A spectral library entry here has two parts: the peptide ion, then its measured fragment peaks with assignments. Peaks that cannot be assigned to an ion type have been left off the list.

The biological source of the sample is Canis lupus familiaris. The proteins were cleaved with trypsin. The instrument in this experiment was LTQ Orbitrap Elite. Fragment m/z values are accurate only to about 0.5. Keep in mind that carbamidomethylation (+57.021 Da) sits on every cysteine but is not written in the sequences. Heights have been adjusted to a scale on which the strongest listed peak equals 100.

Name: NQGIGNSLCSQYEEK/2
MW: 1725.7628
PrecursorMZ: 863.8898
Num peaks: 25
300.05 16 b3
387.24 11 y3-H2O
413.32 17 b4
550.19 11 y4-H2O
568.34 24 y4
643.44 11 a7
671.51 12 b7
714.46 10 y12^2
742.88 43 y13^2
783.37 63 y6
807.16 13 y14^2
943.34 90 y7
1056.52 51 y8
1057.53 11 y8 M+1
1143.62 40 y9
1144.57 21 y9 M+1
1257.64 22 y10
1297.63 30 y11-NH3
1314.55 100 y11
1315.48 36 y11 M+1
1427.66 12 y12
1467.79 13 y13-NH3
1484.71 37 y13
1485.69 19 y13 M+1
1580.59 10 b14
Assignment confidence: 99%

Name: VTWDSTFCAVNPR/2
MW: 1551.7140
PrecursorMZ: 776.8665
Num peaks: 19
272.13 41 y2
386.16 100 y3
485.26 26 y4
556.38 38 y5
589.22 23 b5
667.82 20 y11-H2O^2
676.71 36 y11^2
716.37 56 y6
718.36 22 y12-H2O^2
837.41 26 b7
863.39 69 y7
964.56 21 y8
997.52 23 b8
1051.49 37 y9
1068.32 43 b9
1166.60 44 y10
1167.51 53 b10
1281.53 64 b11
1352.60 35 y11
Assignment confidence: 99%

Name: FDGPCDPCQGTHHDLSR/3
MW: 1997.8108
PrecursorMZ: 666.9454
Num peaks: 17
433.21 2 y7^2
461.73 7 y8^2
560.72 17 y14^3
579.73 79 y15^3
627.47 3 y5
654.53 100 y11^2
674.18 6 b6-H2O
675.24 2 b6-H2O M+1
692.21 8 b6
693.23 1 b6 M+1
712.11 27 y12^2
792.04 11 y13^2
840.64 12 y14^2
869.09 26 y15^2
917.52 6 y16-H2O^2
926.60 5 y16^2
1307.61 2 y11
Assignment confidence: 99%

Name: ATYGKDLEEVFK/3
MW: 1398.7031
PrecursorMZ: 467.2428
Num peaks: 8
173.21 5 b2
318.18 3 b3-H2O
382.55 4 y6^2
409.88 5 y10^3
522.44 4 y4
532.81 21 y9^2
614.33 100 y10^2
664.93 11 y11^2
Assignment confidence: 99%